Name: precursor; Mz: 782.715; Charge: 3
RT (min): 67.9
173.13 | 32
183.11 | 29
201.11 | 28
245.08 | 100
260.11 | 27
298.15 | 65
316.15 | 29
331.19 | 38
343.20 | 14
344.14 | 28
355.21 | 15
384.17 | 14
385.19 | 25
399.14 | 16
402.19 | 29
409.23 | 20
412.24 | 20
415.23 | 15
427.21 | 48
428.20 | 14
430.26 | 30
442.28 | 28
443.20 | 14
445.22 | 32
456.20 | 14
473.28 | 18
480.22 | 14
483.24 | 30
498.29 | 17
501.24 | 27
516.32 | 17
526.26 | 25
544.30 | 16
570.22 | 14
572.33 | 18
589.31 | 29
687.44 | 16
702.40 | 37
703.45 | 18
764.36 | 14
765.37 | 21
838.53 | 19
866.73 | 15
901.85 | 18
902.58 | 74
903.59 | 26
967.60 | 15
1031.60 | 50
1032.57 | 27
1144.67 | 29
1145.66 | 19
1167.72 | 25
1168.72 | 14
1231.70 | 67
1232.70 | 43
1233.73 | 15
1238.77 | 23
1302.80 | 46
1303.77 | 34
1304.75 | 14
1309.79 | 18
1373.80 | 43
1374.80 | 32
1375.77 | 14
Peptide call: EADEVASGDVAASLESLLM[Oxidation]SHAK
Confidence: 0.99
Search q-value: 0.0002 | Taxon: Trypanosoma brucei | Order taken from the database: E1-A2, S7-V10, S16-L18, H21-K23
Annotation: y8 = 902.58 | y11 = 1231.70 | b3-H2O = 298.15 | y9 = 1031.60 | b4-H2O = 427.21 | y12 = 1302.80 | y13 = 1373.80 | y11+i = 1232.70 | y6 or b7 = 702.40 | y12+i = 1303.77 | a2 = 173.13 | y13+i = 1374.80 | b4 = 445.22 | b2-H2O = 183.11 | b3 = 316.15 | y10 = 1144.67 | y5 = 589.31 | b2 = 201.11 | y4 = 442.28 | y9+i = 1032.57 | y8+i = 903.59 | b5-H2O = 526.26 | y10+i = 1145.66 | a5 or y9²⁺ = 516.32 | b5 = 544.30 | y13²⁺ = 687.44 | y3 = 355.21 | y17²⁺ = 866.73 | b4-H2O+i = 428.20

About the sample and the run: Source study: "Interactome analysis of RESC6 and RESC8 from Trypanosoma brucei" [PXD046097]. Origin (species): Trypanosoma brucei. The sample: strain: procyclic form 29-13; material: mitochondrial extract; extract: streptavidin pulldown of biotinylated proteins; genotype: RESC6-TurboID, RESC14 RNAi. The peptides come from proteins digested with trypsin. Precursors were fragmented using HCD; instrument: Orbitrap Fusion Lumos. Expect fragment mass errors of up to 0.5 m/z.